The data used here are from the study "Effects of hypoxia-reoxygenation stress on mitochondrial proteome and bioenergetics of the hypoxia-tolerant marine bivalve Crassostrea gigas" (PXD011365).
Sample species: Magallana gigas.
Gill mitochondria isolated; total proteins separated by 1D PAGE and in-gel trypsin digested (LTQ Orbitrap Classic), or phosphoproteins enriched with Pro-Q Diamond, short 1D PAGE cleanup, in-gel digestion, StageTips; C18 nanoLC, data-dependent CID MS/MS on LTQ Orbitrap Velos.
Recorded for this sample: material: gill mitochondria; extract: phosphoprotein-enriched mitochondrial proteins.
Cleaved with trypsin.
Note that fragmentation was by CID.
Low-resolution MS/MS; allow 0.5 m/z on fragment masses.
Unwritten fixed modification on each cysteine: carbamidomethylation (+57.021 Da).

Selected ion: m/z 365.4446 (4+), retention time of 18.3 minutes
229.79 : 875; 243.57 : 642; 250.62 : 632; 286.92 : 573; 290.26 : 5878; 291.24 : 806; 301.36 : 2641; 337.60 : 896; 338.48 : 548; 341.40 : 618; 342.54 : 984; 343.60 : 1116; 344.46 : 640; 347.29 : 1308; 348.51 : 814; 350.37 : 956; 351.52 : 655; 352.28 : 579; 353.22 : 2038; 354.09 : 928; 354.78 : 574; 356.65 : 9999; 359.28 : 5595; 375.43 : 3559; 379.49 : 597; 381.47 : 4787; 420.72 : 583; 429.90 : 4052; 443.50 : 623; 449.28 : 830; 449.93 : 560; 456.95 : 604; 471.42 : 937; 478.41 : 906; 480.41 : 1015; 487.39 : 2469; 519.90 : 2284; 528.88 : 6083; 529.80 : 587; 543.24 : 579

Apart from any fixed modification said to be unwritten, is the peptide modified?
Modifications to report: none.

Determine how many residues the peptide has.
A total of 12 residues.

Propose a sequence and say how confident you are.
- IRDTDTKEPIDR (98%)

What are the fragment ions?
b9++ 528.88, y2 290.26, y9+++ 359.28, y7++ 429.90, b5++ 301.36, y8++ 487.39, b9-H2O++ 519.90, b8++ 480.41, b8-H2O++ 471.42

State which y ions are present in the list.
y2, y7, y8 and y9.

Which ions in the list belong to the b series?
b5, b8 and b9.

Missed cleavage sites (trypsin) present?
The number of missed sites is 2: after R2 and K7.